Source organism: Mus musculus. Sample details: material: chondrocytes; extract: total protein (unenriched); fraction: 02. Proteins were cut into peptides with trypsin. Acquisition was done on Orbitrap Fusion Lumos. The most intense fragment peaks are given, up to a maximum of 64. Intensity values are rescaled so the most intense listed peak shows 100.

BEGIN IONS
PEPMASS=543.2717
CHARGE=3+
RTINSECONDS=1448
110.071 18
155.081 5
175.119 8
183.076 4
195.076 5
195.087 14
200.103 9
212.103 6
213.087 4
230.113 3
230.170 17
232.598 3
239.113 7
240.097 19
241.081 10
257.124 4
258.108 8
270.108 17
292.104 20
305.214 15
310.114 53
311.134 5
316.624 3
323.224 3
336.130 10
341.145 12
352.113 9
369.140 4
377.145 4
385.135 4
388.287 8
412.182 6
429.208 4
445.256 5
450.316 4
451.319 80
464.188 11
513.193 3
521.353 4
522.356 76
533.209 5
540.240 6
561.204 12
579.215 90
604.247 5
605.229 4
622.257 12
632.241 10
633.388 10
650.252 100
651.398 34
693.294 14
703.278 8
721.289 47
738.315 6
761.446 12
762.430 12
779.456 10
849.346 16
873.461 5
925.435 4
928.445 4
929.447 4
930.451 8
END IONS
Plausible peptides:
1. HGDPGDAAQQEAK[+304.2071] (99%)
Elemental formula: C61[13C]7H107N19[15N]2O25 | Intensity explained: 83% | Measured neutral mass: 1626.793 Da | Residues whose order the peaks leave open: H1-G2, P4-G5
Ions assigned: 110.071 imm H | 155.081 PG internal | 195.087 b2 | 200.103 AQ internal | 213.087 DP internal | 230.113 QE-CO internal | 232.598 b5^2 | 240.097 QE-H2O internal | 257.124 QQ internal | 258.108 QE internal | 270.108 GDP internal | 292.104 b3-H2O | 305.214 whole tag | 310.114 b3 | 316.624 b7-H2O^2 | 341.145 PGDA internal | 385.135 DPGD internal | 412.182 PGDAA internal | 445.256 y5-H2O^2 | 451.319 y1 | 464.188 b5 | 522.356 y2 | 540.240 PGDAAQ internal | 561.204 b6-H2O | 579.215 b6 | 622.257 a7 | 632.241 b7-H2O | 633.388 y3-H2O | 650.252 b7 | 651.398 y3 | 693.294 a8 | 703.278 b8-H2O | 721.289 b8 | 761.446 y4-H2O | 762.430 y4-NH3 | 779.456 y4 | 849.346 b9